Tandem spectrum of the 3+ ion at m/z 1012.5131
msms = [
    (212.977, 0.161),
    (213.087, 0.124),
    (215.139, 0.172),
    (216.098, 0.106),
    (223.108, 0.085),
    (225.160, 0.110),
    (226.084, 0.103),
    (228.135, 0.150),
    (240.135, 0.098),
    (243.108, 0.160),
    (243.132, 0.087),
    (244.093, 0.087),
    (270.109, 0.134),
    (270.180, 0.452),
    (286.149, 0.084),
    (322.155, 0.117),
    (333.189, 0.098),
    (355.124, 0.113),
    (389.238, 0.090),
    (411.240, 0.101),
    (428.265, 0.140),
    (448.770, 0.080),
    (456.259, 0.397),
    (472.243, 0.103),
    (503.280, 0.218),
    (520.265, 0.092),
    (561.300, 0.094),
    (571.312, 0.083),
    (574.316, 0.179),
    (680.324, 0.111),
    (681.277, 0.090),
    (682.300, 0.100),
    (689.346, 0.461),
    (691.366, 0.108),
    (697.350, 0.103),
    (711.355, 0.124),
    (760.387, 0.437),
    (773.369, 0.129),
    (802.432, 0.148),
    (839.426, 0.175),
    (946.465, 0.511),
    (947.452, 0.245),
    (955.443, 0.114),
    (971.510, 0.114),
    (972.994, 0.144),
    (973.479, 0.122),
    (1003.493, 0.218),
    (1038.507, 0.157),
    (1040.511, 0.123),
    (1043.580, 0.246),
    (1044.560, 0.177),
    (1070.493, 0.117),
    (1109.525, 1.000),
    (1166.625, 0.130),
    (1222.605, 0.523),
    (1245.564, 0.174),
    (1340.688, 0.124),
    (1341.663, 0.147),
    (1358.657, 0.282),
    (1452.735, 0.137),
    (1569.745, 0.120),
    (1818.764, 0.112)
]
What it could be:
1. GLVWPNGLTLDYEQNLIYWADANLEK (high, 90%)
Matched intensity: 48%
Backbone bonds with an ion: 11 of 25
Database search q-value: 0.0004
Source protein: Low-density lipoprotein receptor-related protein 2 (LRP2, F1N6H1)
Location: 2545-2570
Protein's organism: Bos taurus
Order taken from the database: G1-V3, P5-D11, Y12-L16, L24-K26
Labelled peaks:
* 1109.525 = y9
* 1222.605 = y10
* 946.465 = y8
* 689.346 = y6
* 270.180 = b3
* 760.387 = y7
* 456.259 = b4
* 503.280 = y4
* 574.316 = y5
* 215.139 = int. LT
* 243.108 = int. QN
* 228.135 = int. NL
* 428.265 = a4
* 1166.625 = b11
* 1040.511 = y17-H2O²⁺
* 1569.745 = b14-NH3
* 389.238 = y3
* 243.132 = int. LE

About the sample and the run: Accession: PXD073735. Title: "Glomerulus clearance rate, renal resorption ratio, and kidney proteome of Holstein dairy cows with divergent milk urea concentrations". The origin of the sample is Bos taurus. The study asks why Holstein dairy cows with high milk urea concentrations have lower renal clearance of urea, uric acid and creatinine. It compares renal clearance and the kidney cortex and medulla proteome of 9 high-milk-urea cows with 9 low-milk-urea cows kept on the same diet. Enzyme used for proteolysis: trypsin. Instrument for these spectra: Q Exactive HF.